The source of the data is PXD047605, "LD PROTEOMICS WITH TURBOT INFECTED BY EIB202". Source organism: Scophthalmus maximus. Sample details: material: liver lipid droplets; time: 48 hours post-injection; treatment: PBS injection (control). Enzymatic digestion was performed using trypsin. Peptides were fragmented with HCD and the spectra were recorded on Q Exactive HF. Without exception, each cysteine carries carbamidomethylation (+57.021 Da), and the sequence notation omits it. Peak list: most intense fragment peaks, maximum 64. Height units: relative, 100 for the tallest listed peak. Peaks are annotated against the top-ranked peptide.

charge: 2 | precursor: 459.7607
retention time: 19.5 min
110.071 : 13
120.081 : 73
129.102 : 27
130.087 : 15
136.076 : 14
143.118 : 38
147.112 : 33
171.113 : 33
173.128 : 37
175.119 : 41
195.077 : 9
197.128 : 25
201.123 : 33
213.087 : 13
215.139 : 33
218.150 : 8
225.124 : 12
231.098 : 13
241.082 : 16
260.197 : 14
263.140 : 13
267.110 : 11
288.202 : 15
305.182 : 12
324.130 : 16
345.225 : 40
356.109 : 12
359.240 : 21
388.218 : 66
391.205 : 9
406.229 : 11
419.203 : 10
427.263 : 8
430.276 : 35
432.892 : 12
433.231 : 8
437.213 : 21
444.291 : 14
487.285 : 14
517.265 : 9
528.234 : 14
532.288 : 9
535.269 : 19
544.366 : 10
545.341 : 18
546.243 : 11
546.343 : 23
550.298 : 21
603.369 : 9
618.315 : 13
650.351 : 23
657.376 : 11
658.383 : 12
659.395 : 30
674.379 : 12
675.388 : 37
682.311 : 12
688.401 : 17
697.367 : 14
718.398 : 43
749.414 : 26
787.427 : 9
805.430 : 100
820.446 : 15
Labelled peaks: 147.11: y1 +K, 260.20: y2 +I, 603.37: y5 +ETL, 718.40: y6 +D, 805.43: y7 +S, 201.12: b2 +LS, 546.24: b5 +DET, 129.10: y1-18, 130.09: y1-17, 787.43: y7-18, 528.23: b5-18, 173.13: a2
Assignment: LSDETLIK
Certainty: confident, 99%
PTMs: none | Formula: C40H71N9O15 | Monoisotopic mass: 917.5070 Da | Mass error: -0.1 ppm | Intensity explained: 25% | Backbone bonds with an ion: 6 of 7 | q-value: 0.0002 | Precursor neutral mass: 917.507 Da
Probably mixed in: EHGLIFM(ox)ETSAK (3+, m/z 460.23): 218.15: y2, 267.11: b2, 305.18: y3, 324.13: b3, 406.23: y4, 437.21: b4, 535.27: y5, 550.30: b5, 682.31: y6, 697.37: b6